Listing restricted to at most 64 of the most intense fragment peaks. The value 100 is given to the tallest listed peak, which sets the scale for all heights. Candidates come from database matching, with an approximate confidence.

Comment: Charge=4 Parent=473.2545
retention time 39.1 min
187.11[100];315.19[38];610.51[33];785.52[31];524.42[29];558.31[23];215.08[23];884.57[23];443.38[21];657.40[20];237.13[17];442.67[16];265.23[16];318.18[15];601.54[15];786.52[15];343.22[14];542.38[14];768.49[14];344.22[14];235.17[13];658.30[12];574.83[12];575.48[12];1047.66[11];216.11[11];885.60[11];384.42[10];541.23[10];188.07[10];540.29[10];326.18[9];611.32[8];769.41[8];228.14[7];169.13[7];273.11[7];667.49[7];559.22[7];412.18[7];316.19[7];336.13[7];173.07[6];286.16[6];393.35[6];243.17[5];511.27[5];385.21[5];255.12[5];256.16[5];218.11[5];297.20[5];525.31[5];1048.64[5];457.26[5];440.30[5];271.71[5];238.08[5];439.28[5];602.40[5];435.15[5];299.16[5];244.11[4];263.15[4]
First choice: DVAGNTLATYVQDVKPAK, probability 0.99
Elemental formula: C83H136N22O28
Error: -0.3 ppm
Share of listed intensity explained: 65%
Bond coverage: 15 of 17
Measured neutral mass: 1888.989 Da
Order not shown by the fragments: D1-V2, A17-K18
Fragment assignments:
187.11[100] [a2];315.19[38] [y3];610.51[33] [y11^2+];785.52[31] [y7];524.42[29] [y9^2+ or y5-H2O];558.31[23] [b6];215.08[23] [b2];884.57[23] [y8];443.38[21] [y4];657.40[20] [y6];237.13[17] [unassigned];442.67[16] [unassigned];265.23[16] [unassigned];318.18[15] [unassigned];601.54[15] [y11-H2O^2+];786.52[15] [y7 isotope];343.22[14] [b4];542.38[14] [y5];768.49[14] [y7-NH3];344.22[14] [unassigned];235.17[13] [unassigned];658.30[12] [unassigned];574.83[12] [y10^2+];575.48[12] [unassigned];1047.66[11] [y9];216.11[11] [unassigned];885.60[11] [y8 isotope];384.42[10] [unassigned];541.23[10] [b6-NH3];188.07[10] [unassigned];540.29[10] [b6-H2O];326.18[9] [unassigned];611.32[8] [unassigned];769.41[8] [y7-NH3 isotope];228.14[7] [unassigned];169.13[7] [unassigned];273.11[7] [unassigned];667.49[7] [unassigned];559.22[7] [b6 isotope];412.18[7] [unassigned];316.19[7] [unassigned];336.13[7] [unassigned];173.07[6] [unassigned];286.16[6] [b3];393.35[6] [y7^2+];243.17[5] [unassigned];511.27[5] [unassigned];385.21[5] [unassigned];255.12[5] [unassigned];256.16[5] [unassigned];218.11[5] [y2];297.20[5] [y3-H2O];525.31[5] [unassigned];1048.64[5] [y9 isotope];457.26[5] [b5];440.30[5] [b5-NH3];271.71[5] [y5^2+];238.08[5] [unassigned];439.28[5] [b5-H2O];602.40[5] [unassigned];435.15[5] [unassigned];299.16[5] [unassigned];244.11[4] [unassigned];263.15[4] [unassigned]

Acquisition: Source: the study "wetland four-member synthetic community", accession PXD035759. The sample: organism: Ruminiclostridium cellulolyticum + Desulfovibrio vulgaris + Methanospirillum hungatei + Methanosaeta concilii; strain: H10 + Hildenborough + JF-1 + GP6; material: cells (quad-culture cell pellet); medium: modified VM medium with 10 g/L cellulose. Protease used: trypsin. Mass spectrometer LTQ Orbitrap Elite, fragmentation HCD. Low-resolution MS/MS; allow 0.5 m/z on fragment masses.